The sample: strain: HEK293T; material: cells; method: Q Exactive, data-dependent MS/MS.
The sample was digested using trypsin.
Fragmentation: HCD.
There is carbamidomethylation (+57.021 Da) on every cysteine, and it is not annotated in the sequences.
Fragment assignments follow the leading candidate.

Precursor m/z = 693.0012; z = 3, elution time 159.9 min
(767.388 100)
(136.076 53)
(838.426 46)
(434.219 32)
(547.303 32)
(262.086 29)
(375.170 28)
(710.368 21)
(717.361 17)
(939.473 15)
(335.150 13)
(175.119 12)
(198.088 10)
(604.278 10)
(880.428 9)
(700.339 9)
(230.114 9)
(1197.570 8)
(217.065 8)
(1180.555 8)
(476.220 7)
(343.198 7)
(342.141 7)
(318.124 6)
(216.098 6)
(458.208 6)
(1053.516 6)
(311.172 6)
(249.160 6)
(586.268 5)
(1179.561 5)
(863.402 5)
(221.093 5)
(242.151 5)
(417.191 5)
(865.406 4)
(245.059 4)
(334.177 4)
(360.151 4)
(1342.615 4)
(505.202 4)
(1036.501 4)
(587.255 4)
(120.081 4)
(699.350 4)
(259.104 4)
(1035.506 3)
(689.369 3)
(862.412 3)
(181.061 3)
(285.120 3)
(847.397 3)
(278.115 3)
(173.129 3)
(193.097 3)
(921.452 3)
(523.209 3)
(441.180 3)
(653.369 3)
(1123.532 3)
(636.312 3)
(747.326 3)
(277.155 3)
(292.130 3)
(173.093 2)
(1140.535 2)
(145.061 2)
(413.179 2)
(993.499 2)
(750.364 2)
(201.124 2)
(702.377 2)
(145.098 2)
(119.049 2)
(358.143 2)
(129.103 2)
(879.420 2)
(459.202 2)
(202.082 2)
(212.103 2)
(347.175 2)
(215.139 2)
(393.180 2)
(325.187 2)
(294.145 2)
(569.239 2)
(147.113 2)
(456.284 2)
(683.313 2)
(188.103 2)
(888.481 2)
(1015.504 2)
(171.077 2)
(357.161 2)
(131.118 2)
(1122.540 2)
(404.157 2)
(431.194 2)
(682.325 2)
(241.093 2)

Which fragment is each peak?
175.119 is y1 +R | 335.150 is y2 +C | 434.219 is y3 +V | 547.303 is y4 +I | 710.368 is y5 +Y | 767.388 is y6 +G | 838.426 is y7 +A | 939.473 is y8 +T | 1053.516 is y9 +N | 1197.570 is y11 +GS | 262.086 is b2 +M[Oxidation]N | 375.170 is b3 +L | 476.220 is b4 +T | 604.278 is b5 +Q | 717.361 is b6 +L | 880.428 is b7 +Y | 318.124 is y2-NH3 | 417.191 is y3-NH3 | 750.364 is y6-NH3 | 1035.506 is y9-H2O | 1122.540 is y10-H2O | 1123.532 is y10-NH3 | 1179.561 is y11-H2O | 1180.555 is y11-NH3 | 1342.615 is y12-H2O | 198.088 is b2-CH4SO | 245.059 is b2-NH3 | 311.172 is b3-CH4SO | 357.161 is b3-H2O | 358.143 is b3-NH3 | 458.208 is b4-H2O | 586.268 is b5-H2O | 587.255 is b5-NH3 | 699.350 is b6-H2O | 700.339 is b6-NH3 | 862.412 is b7-H2O | 863.402 is b7-NH3 | 347.175 is a3 | 689.369 is a6 | 145.061 is int GS | 145.098 is int TA-CO | 173.093 is int TA | 188.103 is int NT-CO | 193.097 is int YG-CO | 202.082 is int SN | 212.103 is int TQ-H2O | 215.139 is int LT | 216.098 is int NT | 221.093 is int YG | 230.114 is int TQ | 241.093 is int GSN-H2O | 242.151 is int QL | 249.160 is int LY-CO | 259.104 is int GSN | 277.155 is int LY | 292.130 is int AGY | 325.187 is int LTQ-H2O | 334.177 is int LYG | 343.198 is int LTQ | 360.151 is int GSNT | 393.180 is int TAGY | 456.284 is int LTQL | 136.076 is immonium Y | 1036.501 is y9-H2O M+1

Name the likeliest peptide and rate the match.
M[Oxidation]NLTQLYGSNTAGYIVCR 99%

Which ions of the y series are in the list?
y1, y2, y3, y4, y5, y6, y7, y8, y9 and y11.

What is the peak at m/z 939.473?
The peak at m/z 939.473 comes from y8, that is, the last 8 residues (TAGYIVCR), charge 1+.

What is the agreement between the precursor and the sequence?
The calculated m/z equals 692.9996; accordingly, the error equals +2.4 ppm.

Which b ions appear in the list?
b2, b3, b4, b5, b6 and b7.